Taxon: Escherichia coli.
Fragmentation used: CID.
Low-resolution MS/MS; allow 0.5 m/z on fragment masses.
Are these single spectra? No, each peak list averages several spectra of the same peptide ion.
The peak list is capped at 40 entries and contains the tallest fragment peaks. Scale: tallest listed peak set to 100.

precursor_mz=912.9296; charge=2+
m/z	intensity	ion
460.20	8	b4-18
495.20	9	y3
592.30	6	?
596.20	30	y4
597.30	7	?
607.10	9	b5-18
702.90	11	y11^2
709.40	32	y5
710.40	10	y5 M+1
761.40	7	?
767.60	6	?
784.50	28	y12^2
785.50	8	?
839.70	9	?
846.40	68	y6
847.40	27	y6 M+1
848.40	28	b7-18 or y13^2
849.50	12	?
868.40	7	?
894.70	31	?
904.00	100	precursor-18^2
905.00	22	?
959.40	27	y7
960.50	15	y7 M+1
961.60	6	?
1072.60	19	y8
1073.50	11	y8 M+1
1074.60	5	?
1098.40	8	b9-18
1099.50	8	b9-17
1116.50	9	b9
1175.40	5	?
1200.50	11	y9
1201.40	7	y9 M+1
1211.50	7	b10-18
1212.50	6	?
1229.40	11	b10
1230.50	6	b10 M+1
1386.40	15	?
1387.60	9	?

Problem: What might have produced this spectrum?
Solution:
  EQYGFQLLHLTC(cam)C(cam)R: 0.99

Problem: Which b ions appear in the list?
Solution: b9 and b10.

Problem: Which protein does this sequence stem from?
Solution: Putative acid--amine ligase YgiC (ygiC, P0ADT5), residues 167 to 180.

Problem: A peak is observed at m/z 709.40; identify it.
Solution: m/z 709.40 represents y5, namely the last 5 residues (LTCCR), charge 1+.

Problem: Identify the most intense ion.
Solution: The m/z 904.00 peak is precursor-18^2, meaning the whole peptide after loss of water.